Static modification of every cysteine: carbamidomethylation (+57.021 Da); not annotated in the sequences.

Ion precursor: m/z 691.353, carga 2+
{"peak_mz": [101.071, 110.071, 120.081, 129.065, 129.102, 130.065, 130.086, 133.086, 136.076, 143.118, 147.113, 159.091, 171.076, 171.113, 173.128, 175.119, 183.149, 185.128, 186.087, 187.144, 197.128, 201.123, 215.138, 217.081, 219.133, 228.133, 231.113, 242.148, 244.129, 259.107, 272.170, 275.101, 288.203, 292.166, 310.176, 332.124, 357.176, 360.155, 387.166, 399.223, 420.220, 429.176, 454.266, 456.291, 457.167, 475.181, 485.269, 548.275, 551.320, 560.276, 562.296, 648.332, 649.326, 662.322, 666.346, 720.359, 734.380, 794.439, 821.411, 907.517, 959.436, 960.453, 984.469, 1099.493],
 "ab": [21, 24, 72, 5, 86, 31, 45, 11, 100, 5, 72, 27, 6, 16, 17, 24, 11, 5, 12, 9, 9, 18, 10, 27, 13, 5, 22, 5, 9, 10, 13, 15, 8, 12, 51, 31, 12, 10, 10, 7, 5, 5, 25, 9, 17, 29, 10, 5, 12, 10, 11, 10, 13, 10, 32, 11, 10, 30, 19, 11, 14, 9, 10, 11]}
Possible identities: {"(-17.03)-QFTDLKDQLYK": 0.99}
PTMs: cyclisation to pyroglutamate on the N-terminus | Formula: C64H96N14O20 | Intensity explained: 60% | Protein's organism: Homo sapiens | Neutral mass: 1380.691 Da | Order not fixed by the main ion series: Q1-F2, Q8-L9
Fragment matches:
  101.071 imm. Q
  120.081 imm. F
  129.102 y1-H2O
  130.086 y1-NH3
  136.076 imm. Y
  147.113 y1
  217.081 internal TD
  231.113 a2
  242.148 internal QL
  244.129 internal KD
  259.107 b2
  292.166 y2-H2O
  310.176 y2
  357.176 internal DQL
  360.155 b3
  454.266 y7(2+)
  457.167 b4-H2O
  475.181 b4
  485.269 internal LKDQ
  551.320 y4
  648.332 y5-H2O
  666.346 y5
  794.439 y6
  907.517 y7

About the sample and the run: Sample: Homo sapiens. Allele-specific transcription factor binding at colorectal cancer risk SNPs was mapped by DNA pulldown of nuclear extracts from colorectal cancer cell lines with reference or alternate allele oligonucleotides, followed by quantitative proteomics. The design compares the two alleles of each SNP, with rs1800734 studied in most depth across three cell lines. Recorded for this sample: strain: SNU175. Cleaved with trypsin. Fragmentation method: HCD.